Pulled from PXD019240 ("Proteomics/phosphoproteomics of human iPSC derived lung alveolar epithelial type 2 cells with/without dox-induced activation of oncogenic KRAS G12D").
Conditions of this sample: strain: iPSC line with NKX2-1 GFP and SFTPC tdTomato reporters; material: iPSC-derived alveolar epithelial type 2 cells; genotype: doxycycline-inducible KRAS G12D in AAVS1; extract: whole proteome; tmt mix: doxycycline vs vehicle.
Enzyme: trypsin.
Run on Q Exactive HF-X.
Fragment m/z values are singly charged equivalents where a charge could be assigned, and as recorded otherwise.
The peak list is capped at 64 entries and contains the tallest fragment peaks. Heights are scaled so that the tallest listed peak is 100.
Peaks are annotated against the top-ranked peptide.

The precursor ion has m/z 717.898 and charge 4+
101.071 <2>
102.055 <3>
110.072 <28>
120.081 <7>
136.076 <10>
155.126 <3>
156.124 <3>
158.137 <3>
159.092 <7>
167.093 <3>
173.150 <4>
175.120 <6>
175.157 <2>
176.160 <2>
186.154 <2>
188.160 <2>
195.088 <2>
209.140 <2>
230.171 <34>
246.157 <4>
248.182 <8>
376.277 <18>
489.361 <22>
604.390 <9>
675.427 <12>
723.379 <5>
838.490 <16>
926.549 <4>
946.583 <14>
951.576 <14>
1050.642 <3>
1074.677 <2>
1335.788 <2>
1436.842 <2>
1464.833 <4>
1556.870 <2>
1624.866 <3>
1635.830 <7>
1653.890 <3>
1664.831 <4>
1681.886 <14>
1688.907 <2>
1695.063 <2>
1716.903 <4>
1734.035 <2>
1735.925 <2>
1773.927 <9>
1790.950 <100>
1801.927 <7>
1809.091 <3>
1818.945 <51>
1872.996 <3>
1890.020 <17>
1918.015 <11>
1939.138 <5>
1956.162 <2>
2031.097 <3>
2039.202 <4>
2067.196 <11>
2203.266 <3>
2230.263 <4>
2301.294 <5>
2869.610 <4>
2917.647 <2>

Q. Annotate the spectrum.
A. 376.28: y1, 489.36: y2, 604.39: y3, 675.43: y4, 838.49: y5, 951.58: y6, 1050.64: y7, 1074.68: b5, 1335.79: b7, 1464.83: b8, 1624.87: b9, 1681.89: b10, 1818.95: b11, 1918.02: b12, 2031.10: b13, 1801.93: b11-NH3, 1436.84: a8, 1653.89: a10, 1790.95: a11, 1890.02: a12, 167.09: int. GH-CO, 195.09: int. GH, 102.06: imm(E), 110.07: imm(H), 120.08: imm(F), 136.08: imm(Y), 230.17: tag ion

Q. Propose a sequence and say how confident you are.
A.
- MLK[TMT6plex]DK[TMT6plex]FNEC[Carbamidomethyl]GHVLYADIK[TMT6plex]	near certain, 99%

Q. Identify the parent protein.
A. Heterogeneous nuclear ribonucleoprotein M (HNRNPM, P52272), residues 668 to 685.